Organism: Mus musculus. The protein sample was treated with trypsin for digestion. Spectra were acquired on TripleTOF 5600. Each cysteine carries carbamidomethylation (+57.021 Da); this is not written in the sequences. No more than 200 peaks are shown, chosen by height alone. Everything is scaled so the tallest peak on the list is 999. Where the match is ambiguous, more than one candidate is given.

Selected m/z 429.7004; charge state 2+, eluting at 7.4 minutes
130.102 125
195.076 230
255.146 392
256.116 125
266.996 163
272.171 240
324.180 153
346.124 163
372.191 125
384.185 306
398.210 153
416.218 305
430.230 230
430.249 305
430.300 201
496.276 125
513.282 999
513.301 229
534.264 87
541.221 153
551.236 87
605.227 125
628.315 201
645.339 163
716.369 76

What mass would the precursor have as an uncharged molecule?
It is 857.386 Da, since (m/z − 1.00728) × 2 gives that value.

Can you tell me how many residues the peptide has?
The peptide is 8 residues long.

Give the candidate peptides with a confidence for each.
* ETDPGSPR (confident)

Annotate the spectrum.
255.146 y2-NH3 | 272.171 y2 | 346.124 b3 | 398.210 y4-H2O | 416.218 y4 | 513.282 y5 | 628.315 y6

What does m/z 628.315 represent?
That's y6 at m/z 628.315, in other words the last 6 residues (DPGSPR), charge 1+.

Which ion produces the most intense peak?
That peak, m/z 513.282, is y5: the last 5 residues (PGSPR), charge 1+.